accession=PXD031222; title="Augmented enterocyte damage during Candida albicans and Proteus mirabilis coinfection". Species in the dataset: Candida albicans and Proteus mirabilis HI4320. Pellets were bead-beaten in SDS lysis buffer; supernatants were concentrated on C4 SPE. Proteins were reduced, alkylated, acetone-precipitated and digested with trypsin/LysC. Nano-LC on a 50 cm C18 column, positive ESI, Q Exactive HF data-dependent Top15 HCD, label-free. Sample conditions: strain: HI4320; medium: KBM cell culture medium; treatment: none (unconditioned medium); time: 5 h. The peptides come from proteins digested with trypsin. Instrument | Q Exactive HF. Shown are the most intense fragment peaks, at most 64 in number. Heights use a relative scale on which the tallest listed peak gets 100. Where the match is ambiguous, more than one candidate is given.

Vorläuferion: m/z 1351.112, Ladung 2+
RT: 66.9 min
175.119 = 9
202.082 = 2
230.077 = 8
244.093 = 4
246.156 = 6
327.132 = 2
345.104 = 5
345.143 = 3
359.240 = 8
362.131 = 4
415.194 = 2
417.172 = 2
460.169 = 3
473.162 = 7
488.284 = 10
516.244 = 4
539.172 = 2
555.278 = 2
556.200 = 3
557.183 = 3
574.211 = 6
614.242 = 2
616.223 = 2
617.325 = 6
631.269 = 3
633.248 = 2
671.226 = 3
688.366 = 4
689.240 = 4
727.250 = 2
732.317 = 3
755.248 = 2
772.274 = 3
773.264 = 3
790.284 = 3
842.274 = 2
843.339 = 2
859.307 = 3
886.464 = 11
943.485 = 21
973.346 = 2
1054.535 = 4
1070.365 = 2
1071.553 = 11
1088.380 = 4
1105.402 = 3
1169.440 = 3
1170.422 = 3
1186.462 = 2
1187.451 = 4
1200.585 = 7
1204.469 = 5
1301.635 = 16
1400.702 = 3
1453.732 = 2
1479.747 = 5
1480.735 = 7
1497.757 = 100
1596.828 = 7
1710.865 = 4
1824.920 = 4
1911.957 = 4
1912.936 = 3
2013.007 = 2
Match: NDDQTDTSNNVPVTEQGPTAEELAR
Confidence in the match: 99%
Mods: none; Formula: C108H173N33O48; Matched intensity: 87%; Backbone bonds with an ion: 22 of 24
Explained peaks: 175.119 is y1, 246.156 is y2, 359.240 is y3, 488.284 is y4, 617.325 is y5, 688.366 is y6, 886.464 is y8, 943.485 is y9, 1071.553 is y10, 1200.585 is y11, 1301.635 is y12, 1400.702 is y13, 1497.757 is y14, 1596.828 is y15, 1710.865 is y16, 1824.920 is y17, 1911.957 is y18, 230.077 is b2, 345.104 is b3, 473.162 is b4, 574.211 is b5, 689.240 is b6, 790.284 is b7, 1105.402 is b10, 1204.469 is b11, 1479.747 is y14-H2O, 1480.735 is y14-NH3, 556.200 is b5-H2O, 557.183 is b5-NH3, 671.226 is b6-H2O, 772.274 is b7-H2O, 773.264 is b7-NH3, 859.307 is b8-H2O, 973.346 is b9-H2O, 1088.380 is b10-NH3, 1186.462 is b11-H2O, 1187.451 is b11-NH3, 202.082 is a2, 244.093 is DQ internal, 327.132 is DQT-H2O internal, 345.143 is DQT internal, 415.194 is SNNV internal, 417.172 is TSNN internal, 460.169 is DDQT internal, 555.278 is PVTEQ internal